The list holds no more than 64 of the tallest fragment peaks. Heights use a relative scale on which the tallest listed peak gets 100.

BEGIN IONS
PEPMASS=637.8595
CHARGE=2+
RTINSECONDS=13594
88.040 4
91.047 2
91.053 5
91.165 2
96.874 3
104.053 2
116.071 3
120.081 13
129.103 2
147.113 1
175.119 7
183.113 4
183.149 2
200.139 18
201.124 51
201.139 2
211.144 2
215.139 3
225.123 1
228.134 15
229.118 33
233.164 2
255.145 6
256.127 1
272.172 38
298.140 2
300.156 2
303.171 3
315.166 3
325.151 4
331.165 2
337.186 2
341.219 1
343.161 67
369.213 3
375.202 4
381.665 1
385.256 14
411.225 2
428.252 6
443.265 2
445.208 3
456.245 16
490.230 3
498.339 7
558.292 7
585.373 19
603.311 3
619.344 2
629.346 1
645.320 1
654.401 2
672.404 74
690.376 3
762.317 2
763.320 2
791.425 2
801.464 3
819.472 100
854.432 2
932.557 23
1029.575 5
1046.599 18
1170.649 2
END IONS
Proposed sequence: DLNLFSSLLPR (99%)
Precursor mass error: +1.1 ppm | Intensity explained: 87% | Precursor neutral mass: 1273.704 Da | Stretches of unproven order: D1-L2
Fragment assignments:
- 88.040: a1
- 120.081: imm. F
- 175.119: y1
- 183.149: int. LP-CO
- 200.139: int. LN-CO
- 201.124: a2
- 211.144: int. LP
- 228.134: int. LN
- 229.118: b2
- 255.145: y2-NH3
- 272.172: y2
- 315.166: a3
- 325.151: b3-H2O
- 341.219: int. LNL
- 343.161: b3
- 375.202: int. NLF
- 385.256: y3
- 428.252: a4
- 456.245: b4
- 498.339: y4
- 585.373: y5
- 603.311: b5
- 629.346: p-NH3++
- 672.404: y6
- 801.464: y7-H2O
- 819.472: y7
- 932.557: y8
- 1029.575: y9-NH3
- 1046.599: y9

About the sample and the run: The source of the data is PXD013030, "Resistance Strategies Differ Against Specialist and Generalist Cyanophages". Conditions of this sample: organism: Synechococcus; treatment: cyanophage infection. The proteins were cleaved with trypsin. The spectra come from Q Exactive, and fragmentation was by HCD.